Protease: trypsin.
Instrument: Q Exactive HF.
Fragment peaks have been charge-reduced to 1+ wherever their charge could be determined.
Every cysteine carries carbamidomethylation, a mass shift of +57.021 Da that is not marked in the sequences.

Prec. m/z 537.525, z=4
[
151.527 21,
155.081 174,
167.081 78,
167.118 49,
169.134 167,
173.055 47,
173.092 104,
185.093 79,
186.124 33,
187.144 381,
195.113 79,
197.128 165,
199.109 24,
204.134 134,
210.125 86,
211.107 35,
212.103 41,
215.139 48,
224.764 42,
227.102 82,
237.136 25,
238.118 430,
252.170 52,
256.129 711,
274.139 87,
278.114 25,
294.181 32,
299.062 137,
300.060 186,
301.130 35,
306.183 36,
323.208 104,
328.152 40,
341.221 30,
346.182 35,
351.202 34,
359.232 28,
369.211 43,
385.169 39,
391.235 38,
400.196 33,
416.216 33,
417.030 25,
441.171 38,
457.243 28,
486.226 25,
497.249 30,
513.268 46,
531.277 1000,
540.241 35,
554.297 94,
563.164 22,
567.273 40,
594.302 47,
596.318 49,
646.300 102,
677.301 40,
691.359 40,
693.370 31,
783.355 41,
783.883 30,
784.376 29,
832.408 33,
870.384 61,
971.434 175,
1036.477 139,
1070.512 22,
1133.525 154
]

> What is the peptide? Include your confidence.
1. ATTLPPPVYHVTSHDPETGK (confidence 0.99)

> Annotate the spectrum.
b2-H2O 155.081
internal PP-CO 167.118
internal PV-CO 169.134
b2 173.092
y2-H2O 186.124
internal TL-CO 187.144
internal PP 195.113
internal PV 197.128
internal PE-CO 199.109
y2 204.134
internal TL 215.139
internal PE 227.102
internal HV 237.136
b3-H2O 256.129
b3 274.139
internal PPV 294.181
internal YH 301.130
internal PET 328.152
b4-H2O 369.211
internal PETG 385.169
internal PPPV 391.235
internal VYH 400.196
y4-H2O 416.216
internal TSHD 441.171
internal PPVY 457.243
y9(2+) 486.226
internal PVYH 497.249
y5-H2O 513.268
y5 531.277
internal PPPVY 554.297
internal PPVYH 594.302
internal PVYHV 596.318
y6 646.300
y12-NH3(2+) 677.301
internal PPPVYH 691.359
internal PPVYHV 693.370
y7 783.355
y14(2+) 783.883
y15(2+) 832.408
y8 870.384
y9 971.434
y10 1070.512

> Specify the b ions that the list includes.
b2 and b3.

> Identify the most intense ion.
m/z 531.277 corresponds to y5, i.e. the last 5 residues (PETGK), charge 1+.

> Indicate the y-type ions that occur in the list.
y2, y5, y6, y7, y8, y9, y10, y14 and y15.